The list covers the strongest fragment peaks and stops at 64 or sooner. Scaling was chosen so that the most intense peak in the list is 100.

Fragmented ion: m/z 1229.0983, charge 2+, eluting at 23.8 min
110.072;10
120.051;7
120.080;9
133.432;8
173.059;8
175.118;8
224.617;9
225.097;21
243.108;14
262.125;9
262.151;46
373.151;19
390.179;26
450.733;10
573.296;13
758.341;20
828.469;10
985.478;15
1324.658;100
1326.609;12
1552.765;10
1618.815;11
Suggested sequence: QNFITNGMQVPLEFNLAYDSR [0.90]
Chemical formula: C109H165N29O34S; Monoisotopic mass: 2456.1794 Da; Matched intensity: 70%; Cleavages seen: 6 of 20; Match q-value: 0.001; From protein: Lipoprotein-related protein (VC_1064, Q9KT41); Protein positions: 73-93; Measured neutral mass: 2456.182 Da
Interpreted peaks:
m/z 175.118: y(1) +R
m/z 262.151: y(2) +S
m/z 985.478: y(8)
m/z 1324.658: y(11) +PLE
m/z 243.108: b(2) +QN
m/z 390.179: b(3) +F
m/z 225.097: b(2)-H2O
m/z 373.151: b(3)-NH3
m/z 758.341: b(7)-NH3
m/z 120.080: F immonium

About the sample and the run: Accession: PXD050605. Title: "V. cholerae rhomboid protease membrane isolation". Source species: Vibrio cholerae O1 biovar El Tor str. N16961. Sample conditions: strain: N16961; material: membrane fraction; fraction: gel band 10. Proteins were proteolysed with trypsin. Instrument used: Orbitrap Fusion Lumos.